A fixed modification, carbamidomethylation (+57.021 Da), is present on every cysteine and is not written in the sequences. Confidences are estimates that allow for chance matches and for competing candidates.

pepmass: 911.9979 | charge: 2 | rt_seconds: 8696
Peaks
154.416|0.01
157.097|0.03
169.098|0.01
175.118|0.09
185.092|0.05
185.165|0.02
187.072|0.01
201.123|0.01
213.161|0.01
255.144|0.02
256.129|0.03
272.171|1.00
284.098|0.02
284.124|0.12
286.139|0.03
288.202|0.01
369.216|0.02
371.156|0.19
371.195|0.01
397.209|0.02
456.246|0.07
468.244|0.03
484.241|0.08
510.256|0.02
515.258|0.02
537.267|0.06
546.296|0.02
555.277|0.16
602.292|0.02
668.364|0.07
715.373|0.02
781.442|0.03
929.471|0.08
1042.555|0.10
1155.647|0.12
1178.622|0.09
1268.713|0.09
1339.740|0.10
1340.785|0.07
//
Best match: SPADIAILLDVISGADPR, 99%
Modifications: none | Formula: C80H135N21O27 | Calculated mass: 1821.9836 Da | Share of listed intensity explained: 87% | Backbone bonds with an ion: 13 of 17 | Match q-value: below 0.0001 | Taxon: Ruegeria pomeroyi | Measured neutral mass: 1821.981 Da | Residues whose order the peaks leave open: S1-P2, D10-V11, G14-D16
Matched peaks: 157.097 -> a2, 169.098 -> PA internal, 175.118 -> y1, 185.092 -> b2, 185.165 -> VI-CO internal, 187.072 -> AD internal, 201.123 -> IS internal, 213.161 -> VI internal, 255.144 -> y2-NH3, 256.129 -> b3, 272.171 -> y2, 284.124 -> PAD internal, 371.156 -> b4, 371.195 -> ADIA internal, 397.209 -> PADI internal, 456.246 -> a5, 468.244 -> PADIA internal, 484.241 -> b5, 515.258 -> y5, 537.267 -> b6-H2O, 555.277 -> b6, 602.292 -> y6, 668.364 -> b7, 715.373 -> y7, 781.442 -> b8, 929.471 -> y9, 1042.555 -> y10, 1155.647 -> y11, 1268.713 -> y12

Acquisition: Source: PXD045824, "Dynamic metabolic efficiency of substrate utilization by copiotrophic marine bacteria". Species listed for the study: Alteromonas macleodii and Ruegeria pomeroyi DSS-3. Cleavage enzyme: trypsin. The spectra were recorded on Orbitrap Fusion.